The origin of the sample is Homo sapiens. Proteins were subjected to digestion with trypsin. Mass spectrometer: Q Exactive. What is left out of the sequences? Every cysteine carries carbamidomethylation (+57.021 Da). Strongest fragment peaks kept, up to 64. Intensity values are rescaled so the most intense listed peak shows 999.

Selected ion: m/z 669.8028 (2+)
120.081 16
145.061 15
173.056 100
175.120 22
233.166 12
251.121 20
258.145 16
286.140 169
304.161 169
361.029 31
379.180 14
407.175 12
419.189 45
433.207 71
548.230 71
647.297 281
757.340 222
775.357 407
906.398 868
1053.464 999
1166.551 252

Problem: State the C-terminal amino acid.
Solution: Arginine [R].

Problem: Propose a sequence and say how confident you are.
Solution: [Carbamyl]-EIFMQVEDER
Match probability: 0.90
Next best: none in contention

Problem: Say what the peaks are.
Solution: 120.08 -> imm(F) | 145.06 -> a1 | 173.06 -> b1 | 175.12 -> y1 | 258.15 -> a2 | 286.14 -> b2 | 304.16 -> y2 | 379.18 -> y6-H2O²⁺ | 407.18 -> int(FMQ) | 419.19 -> y3 | 433.21 -> b3 | 548.23 -> y4 | 647.30 -> y5 | 757.34 -> y6-H2O | 775.36 -> y6 | 906.40 -> y7 | 1053.46 -> y8 | 1166.55 -> y9